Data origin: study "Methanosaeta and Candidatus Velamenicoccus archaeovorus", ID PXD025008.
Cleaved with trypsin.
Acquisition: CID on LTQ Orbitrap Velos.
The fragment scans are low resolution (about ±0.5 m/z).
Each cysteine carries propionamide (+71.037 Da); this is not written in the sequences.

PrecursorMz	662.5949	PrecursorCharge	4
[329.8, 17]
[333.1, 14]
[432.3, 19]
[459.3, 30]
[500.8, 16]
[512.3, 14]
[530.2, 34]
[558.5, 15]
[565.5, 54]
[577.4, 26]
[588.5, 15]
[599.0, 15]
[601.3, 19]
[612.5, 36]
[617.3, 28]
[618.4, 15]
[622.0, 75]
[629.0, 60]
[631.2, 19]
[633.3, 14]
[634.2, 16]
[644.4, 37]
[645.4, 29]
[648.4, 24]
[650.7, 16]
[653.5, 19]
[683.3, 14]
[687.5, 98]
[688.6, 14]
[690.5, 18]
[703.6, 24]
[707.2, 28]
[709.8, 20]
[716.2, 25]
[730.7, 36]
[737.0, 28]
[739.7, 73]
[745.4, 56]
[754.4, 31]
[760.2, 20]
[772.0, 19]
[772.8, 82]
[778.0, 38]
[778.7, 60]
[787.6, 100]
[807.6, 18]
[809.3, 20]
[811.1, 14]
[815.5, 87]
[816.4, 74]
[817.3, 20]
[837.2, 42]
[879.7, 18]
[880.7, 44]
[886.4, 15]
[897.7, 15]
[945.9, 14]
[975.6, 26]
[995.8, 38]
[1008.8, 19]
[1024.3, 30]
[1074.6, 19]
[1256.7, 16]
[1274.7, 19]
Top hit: GFQVAEEDVVTVMLEDKVGAAAAVAK (0.99)
Modifications: none; Elemental formula: C116H191N29O39S; Error: -2.6 ppm; Share of listed intensity explained: 53%; Backbone bonds with an ion: 16 of 25; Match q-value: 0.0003; Order not shown by the fragments: G1-Q3, A5-E6, E7-D8, D16-K17, A22-K26
Labelled peaks:
* 459.3 = y5
* 530.2 = y6
* 601.3 = y7
* 329.8 = y8 2+
* 500.8 = y11 2+
* 565.5 = y12 2+
* 622.0 = y13 2+
* 687.5 = y14 2+
* 737.0 = y15 2+
* 787.6 = y16 2+
* 837.2 = y17 2+
* 558.5 = y17 3+
* 886.4 = y18 2+
* 1008.8 = y20 2+
* 739.7 = y22 3+
* 772.8 = y23 3+
* 333.1 = b3
* 432.3 = b4
* 975.6 = b9
* 1074.6 = b10
* 1274.7 = b12
* 703.6 = b13 2+
* 760.2 = b14 2+
* 945.9 = b17 2+
* 995.8 = b18 2+
* 1024.3 = b19 2+
* 512.3 = y6-H2O
* 1256.7 = b12-H2O
* 815.5 = b15-H2O 2+ or y24 3+